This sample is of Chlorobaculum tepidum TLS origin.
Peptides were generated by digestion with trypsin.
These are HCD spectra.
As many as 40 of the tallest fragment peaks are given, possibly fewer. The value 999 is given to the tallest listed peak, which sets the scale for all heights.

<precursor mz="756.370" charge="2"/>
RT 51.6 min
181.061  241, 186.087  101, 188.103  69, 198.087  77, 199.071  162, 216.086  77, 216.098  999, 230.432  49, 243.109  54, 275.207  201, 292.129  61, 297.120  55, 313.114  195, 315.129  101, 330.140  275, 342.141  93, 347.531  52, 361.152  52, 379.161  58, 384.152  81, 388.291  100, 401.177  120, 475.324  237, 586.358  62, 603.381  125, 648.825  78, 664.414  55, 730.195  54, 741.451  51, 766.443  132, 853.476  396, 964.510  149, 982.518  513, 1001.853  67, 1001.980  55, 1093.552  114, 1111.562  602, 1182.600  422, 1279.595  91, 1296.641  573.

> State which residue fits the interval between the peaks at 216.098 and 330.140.
The gap equals 114.042 and corresponds to asparagine (N), which has a residue mass of 114.043.

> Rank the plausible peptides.
SQNAEESYQSLKK
Probability: 0.99
Other candidates: none

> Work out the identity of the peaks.
186.09 (internal NA) | 188.10 (a2+) | 198.09 (b2-H2O+) | 199.07 (b2-NH3+) | 216.10 (b2+) | 243.11 (internal QN) | 275.21 (y2+) | 292.13 (internal YQ) | 297.12 (internal NAE-H2O) | 313.11 (b3-NH3+) | 315.13 (internal NAE) | 330.14 (b3+) | 361.15 (internal SYQ-H2O) | 379.16 (internal SYQ) | 384.15 (b4-NH3+) | 388.29 (y3+) | 401.18 (b4+) | 475.32 (y4+) | 586.36 (y5-NH3+) | 603.38 (y5+) | 648.83 (y11++) | 766.44 (y6+) | 853.48 (y7+) | 964.51 (y8-H2O+) | 982.52 (y8+) | 1093.55 (y9-H2O+) | 1111.56 (y9+) | 1182.60 (y10+) | 1296.64 (y11+)